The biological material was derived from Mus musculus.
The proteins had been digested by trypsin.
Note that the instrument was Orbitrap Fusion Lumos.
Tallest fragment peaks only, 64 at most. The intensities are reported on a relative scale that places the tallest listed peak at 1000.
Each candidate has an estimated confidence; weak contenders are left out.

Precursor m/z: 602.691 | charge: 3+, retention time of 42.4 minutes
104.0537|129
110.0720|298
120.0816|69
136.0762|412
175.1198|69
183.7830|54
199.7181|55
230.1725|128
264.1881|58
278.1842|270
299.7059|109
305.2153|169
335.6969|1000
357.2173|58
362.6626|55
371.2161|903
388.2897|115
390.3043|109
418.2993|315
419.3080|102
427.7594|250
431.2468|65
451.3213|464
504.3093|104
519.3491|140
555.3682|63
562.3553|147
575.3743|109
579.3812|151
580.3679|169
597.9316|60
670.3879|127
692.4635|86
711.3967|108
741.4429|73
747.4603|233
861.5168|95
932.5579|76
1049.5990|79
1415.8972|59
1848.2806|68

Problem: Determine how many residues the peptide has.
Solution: It has 10 residues.

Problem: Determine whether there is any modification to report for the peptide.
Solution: Yes, record a TMTpro tag on the N-terminus and a TMTpro tag on K10.

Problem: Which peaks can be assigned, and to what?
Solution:
mz,ion
451.3213,y1
579.3812,y2
692.4635,y3
418.2993,b1
278.1842,b2^2+
670.3879,b3
335.6969,b3^2+
371.2161,b4^2+
427.7594,b5^2+
562.3553,y2-NH3
390.3043,a1
104.0537,imm M
110.0720,imm H
305.2153,intact tag

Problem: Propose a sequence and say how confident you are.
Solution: (tmtpro)-LHDALMELQK(tmtpro) (99%)

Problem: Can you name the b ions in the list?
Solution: b1, b2, b3, b4 and b5.

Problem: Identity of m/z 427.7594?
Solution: m/z 427.7594, ion b5^2+, the first 5 residues (LHDAL), charge 2+.

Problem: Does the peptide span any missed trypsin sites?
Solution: No missed sites.

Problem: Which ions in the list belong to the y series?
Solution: y1, y2 and y3.